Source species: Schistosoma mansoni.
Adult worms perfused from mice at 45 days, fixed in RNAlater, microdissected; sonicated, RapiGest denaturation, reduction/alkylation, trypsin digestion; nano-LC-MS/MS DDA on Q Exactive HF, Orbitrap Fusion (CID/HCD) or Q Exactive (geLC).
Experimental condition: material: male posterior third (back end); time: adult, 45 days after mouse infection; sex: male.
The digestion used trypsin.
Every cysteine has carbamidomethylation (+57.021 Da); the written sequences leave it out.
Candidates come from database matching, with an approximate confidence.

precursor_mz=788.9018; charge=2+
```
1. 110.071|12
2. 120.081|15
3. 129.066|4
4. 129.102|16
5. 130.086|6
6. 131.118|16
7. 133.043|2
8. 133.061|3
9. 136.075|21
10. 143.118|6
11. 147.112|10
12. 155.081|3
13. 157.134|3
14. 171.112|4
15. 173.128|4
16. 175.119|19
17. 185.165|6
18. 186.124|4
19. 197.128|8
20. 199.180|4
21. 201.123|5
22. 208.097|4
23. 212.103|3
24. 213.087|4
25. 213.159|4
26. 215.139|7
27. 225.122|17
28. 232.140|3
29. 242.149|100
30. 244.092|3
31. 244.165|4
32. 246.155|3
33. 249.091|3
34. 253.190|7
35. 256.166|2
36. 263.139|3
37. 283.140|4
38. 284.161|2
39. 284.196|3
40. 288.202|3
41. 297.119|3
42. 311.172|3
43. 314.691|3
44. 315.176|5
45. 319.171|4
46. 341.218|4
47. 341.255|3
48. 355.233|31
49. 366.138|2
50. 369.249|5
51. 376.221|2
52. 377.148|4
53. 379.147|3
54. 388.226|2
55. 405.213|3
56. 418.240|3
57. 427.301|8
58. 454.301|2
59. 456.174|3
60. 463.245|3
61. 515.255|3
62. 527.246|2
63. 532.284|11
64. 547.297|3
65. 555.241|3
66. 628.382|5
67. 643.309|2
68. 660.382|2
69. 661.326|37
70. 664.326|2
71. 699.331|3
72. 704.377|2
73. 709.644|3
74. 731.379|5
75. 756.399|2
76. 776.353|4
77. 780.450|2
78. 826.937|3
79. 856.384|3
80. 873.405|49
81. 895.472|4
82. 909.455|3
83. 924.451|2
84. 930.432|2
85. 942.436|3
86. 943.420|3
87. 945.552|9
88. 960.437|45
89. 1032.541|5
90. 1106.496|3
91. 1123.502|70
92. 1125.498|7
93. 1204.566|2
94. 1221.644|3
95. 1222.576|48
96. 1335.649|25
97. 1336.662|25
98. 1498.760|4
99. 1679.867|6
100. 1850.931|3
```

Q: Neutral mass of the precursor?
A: Using (m/z − 1.00728) × 2, the mass is 1575.789 Da.

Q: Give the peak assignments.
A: y(1) at 175.119, y(2) at 232.140, y(3) at 319.171, y(4) at 418.240, y(5) at 532.284, y(6) at 661.326, y(7) at 776.353, y(8) at 873.405, y(9) at 960.437, y(10) at 1123.502, y(11) at 1222.576, y(12) at 1335.649, b(2) at 242.149, b(3) at 355.233, b(4) at 454.301, y(5)-NH3 at 515.255, y(6)-H2O at 643.309, y(8)-NH3 at 856.384, y(11)-H2O at 1204.566, b(2)-NH3 at 225.122, internal IV-CO at 185.165, internal PD at 213.087, internal IV at 213.159, internal EN at 244.092, internal VY at 263.139, internal QIV at 341.218, internal IVY at 376.221, internal PDEN at 456.174, internal PDENV at 555.241, imm(Y) at 136.075, y(12)+i at 1336.662

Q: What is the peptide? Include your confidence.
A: IQIVYSPDENVSGR
Certainty: 99%

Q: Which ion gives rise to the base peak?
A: The m/z 242.149 peak is b(2), meaning the first 2 residues (IQ), charge 1+.

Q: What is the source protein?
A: Calpain (P27730), residues 4 to 17 (not unique: other genes encoding it, 1).

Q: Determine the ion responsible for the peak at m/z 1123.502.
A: It is y(10) at m/z 1123.502: the last 10 residues (YSPDENVSGR), charge 1+.